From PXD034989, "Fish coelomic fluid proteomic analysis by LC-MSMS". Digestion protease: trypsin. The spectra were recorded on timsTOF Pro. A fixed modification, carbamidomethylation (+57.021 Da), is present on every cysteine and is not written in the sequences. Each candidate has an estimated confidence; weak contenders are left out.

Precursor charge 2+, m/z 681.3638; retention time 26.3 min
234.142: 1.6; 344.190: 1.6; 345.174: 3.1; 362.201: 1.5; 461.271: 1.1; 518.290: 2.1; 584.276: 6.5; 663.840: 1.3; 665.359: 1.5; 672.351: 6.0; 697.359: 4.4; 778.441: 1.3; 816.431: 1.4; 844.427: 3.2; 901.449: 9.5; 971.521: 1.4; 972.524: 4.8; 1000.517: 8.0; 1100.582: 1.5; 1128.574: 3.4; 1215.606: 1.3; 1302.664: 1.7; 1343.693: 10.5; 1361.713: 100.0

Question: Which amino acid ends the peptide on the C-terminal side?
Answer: K (lysine).

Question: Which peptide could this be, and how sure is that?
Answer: RPSQDLFGVQSK
Estimated confidence: 99%

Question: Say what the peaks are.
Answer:
234.142,y2
344.190,y3-H2O
345.174,y3-NH3
362.201,y3
461.271,y4
518.290,y5
584.276,b5
665.359,y6
672.351,prec-H2O^2
697.359,b6
778.441,y7
816.431,a7
844.427,b7
901.449,b8
972.524,a9
1000.517,b9
1100.582,a10
1128.574,b10
1215.606,b11
1361.713,prec

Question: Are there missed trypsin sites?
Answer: No, none.

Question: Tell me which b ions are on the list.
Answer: b5, b6, b7, b8, b9, b10 and b11.